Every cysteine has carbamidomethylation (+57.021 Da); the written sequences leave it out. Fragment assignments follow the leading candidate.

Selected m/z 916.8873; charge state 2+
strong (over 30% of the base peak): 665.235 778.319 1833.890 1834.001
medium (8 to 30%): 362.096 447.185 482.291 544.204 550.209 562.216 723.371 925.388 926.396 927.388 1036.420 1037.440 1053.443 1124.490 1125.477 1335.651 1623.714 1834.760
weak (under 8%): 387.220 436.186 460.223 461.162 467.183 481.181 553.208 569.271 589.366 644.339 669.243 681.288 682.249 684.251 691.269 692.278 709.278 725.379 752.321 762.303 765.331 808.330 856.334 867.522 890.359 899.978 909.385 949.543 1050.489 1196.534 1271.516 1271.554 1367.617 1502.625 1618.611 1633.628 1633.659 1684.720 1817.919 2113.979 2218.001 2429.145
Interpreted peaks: 550.209 [y4], 665.235 [y5], 778.319 [y6], 925.388 [y7], 1053.443 [y8], 1124.490 [y9], 1271.554 [y10], 447.185 [b4], 562.216 [b5], 709.278 [b6], 1036.420 [y8-NH3], 544.204 [b5-H2O], 691.269 [b6-H2O], 762.303 [b7-H2O], 890.359 [b8-H2O], 1037.440 [b9-H2O], 681.288 [a6]
Plausible peptides:
- TVMDDFAQFLDT[-18.0106]CCK [favoured]
- TVMDDFAQFLD[-18.0106]TCCK [outside chance]
Source protein: Albumin (Alb, P07724)

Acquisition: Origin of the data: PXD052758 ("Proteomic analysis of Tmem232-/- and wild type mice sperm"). Organism(s): Mus musculus. Sample details: material: sperm from caudal epididymis; time: 8 weeks old; multiplexed genotypes: Tmem232 knockout and wild type. Proteolytic enzyme: trypsin. Acquired on timsTOF Pro. Fragments with a clear isotope pattern were recalculated as singly charged ions.